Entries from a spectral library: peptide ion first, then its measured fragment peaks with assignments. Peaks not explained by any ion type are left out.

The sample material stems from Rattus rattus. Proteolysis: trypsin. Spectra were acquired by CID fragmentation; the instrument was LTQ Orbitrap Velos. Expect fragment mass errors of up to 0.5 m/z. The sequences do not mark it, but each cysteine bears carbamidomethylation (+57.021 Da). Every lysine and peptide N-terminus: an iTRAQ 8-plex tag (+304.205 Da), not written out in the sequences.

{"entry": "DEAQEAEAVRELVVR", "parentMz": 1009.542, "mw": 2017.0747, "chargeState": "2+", "peakList": {"356.34": [136, "y3-17"], "373.38": [159, "y3"], "420.28": [1000, "b1"], "486.49": [287, "y4"], "549.36": [239, "b2"], "597.55": [115, "y5-18"], "615.40": [142, "y5"], "620.46": [218, "b3"], "748.42": [314, "b4"], "849.48": [118, "a5"], "877.50": [458, "b5"], "878.56": [240, "b5 isotope"], "941.70": [435, "y8"], "942.69": [189, "y8 isotope"], "948.68": [201, "b6"], "1077.54": [349, "b7"], "1124.70": [124, "y10-17"], "1141.94": [503, "y10"], "1142.74": [197, "y10 isotope"], "1148.68": [125, "b8"], "1253.74": [144, "y11-17"], "1816.10": [149, "a14"], "1844.05": [117, "b14"], "1845.05": [143, "b14 isotope"]}}
Match probability: 99%